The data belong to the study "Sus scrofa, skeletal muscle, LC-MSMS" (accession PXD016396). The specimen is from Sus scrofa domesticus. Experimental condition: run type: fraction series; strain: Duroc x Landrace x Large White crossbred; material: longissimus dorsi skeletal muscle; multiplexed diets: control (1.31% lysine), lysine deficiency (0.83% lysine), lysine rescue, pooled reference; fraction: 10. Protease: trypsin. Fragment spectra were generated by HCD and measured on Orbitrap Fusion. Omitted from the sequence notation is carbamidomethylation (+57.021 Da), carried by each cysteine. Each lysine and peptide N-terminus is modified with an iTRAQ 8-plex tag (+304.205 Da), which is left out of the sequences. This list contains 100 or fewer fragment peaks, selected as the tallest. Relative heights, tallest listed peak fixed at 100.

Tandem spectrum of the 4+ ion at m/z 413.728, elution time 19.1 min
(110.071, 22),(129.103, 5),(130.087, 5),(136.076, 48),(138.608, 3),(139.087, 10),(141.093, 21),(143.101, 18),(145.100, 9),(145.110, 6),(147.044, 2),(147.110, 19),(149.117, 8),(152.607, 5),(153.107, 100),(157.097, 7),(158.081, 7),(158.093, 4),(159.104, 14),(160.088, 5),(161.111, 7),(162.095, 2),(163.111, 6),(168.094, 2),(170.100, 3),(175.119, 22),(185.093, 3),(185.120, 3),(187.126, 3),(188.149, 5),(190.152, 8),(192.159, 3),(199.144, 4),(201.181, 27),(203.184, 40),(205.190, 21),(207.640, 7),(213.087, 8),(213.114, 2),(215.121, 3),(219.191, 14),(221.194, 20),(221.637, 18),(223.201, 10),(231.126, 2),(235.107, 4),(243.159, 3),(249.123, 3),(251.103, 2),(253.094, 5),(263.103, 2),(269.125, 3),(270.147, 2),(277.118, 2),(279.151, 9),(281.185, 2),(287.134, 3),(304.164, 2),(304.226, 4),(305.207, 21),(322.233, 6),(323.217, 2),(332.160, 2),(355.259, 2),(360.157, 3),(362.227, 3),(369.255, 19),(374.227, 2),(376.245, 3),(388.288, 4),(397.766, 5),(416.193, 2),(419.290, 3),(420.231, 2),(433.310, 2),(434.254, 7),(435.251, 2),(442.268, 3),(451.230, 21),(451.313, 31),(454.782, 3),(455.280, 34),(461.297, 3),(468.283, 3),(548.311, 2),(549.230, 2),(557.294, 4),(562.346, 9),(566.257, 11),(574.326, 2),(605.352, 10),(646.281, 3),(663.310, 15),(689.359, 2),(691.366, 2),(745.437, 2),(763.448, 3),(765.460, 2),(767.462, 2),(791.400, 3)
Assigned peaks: 175.119 [y1]; 304.164 [y2]; 451.230 [y3]; 566.257 [y4]; 663.310 [y5]; 332.160 [y5^2]; 548.311 [y6^2]; 442.268 [b1]; 221.637 [b1^2]; 557.294 [b2]; 279.151 [b2^2]; 158.093 [y1-NH3]; 287.134 [y2-NH3]; 549.230 [y4-NH3]; 646.281 [y5-NH3]; 270.147 [b2-H2O^2]; 110.071 [immonium H]
Interpretation: HDKPDFER
Conf.: almost certain
Modified residues: only the fixed ones | Cleavages seen: 7 of 7 | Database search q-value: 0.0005 | Observed mass: 1650.883 Da | Stretches of unproven order: none